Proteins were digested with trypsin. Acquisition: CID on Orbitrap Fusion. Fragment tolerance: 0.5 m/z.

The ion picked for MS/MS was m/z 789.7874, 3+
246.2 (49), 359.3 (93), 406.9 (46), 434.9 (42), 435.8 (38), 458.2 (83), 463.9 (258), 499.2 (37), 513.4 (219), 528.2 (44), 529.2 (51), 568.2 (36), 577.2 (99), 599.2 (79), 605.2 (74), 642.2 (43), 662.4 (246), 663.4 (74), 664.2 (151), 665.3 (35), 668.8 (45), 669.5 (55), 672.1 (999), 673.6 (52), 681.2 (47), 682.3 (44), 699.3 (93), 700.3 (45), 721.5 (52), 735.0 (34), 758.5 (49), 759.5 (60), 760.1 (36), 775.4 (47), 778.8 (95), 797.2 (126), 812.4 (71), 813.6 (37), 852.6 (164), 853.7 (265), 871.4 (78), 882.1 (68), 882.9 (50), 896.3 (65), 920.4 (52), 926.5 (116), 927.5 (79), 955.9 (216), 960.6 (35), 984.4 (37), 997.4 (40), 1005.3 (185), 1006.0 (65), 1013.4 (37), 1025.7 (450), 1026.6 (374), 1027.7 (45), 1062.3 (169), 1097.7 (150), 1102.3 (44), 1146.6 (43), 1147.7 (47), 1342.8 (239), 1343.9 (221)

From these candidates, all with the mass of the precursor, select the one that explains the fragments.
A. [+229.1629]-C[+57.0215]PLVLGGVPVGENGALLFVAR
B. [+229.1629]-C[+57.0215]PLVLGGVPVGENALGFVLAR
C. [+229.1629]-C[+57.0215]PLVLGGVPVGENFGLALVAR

B, that is, [+229.1629]-C[+57.0215]PLVLGGVPVGENALGFVLAR. Matching b and y ions: 13 for A, 16 for B and 14 for C.

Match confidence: very strong, 99%
Ions assigned: 246.2 y2, 359.3 y3, 458.2 y4, 463.9 b7++, 513.4 b8++, 662.4 y6, 663.4 y6 13C, 672.1 y13++, 699.3 b4, 700.3 b4 13C, 721.5 y14++, 758.5 y7-NH3, 775.4 y7, 778.8 y16++, 797.2 b14++, 812.4 b5, 853.7 b15++, 882.1 b16++, 926.5 b7, 927.5 b7 13C, 955.9 b17++, 960.6 y9, 1005.3 b18++, 1025.7 b8, 1026.6 b8 13C, 1146.6 y11, 1342.8 y13, 1343.9 y13 13C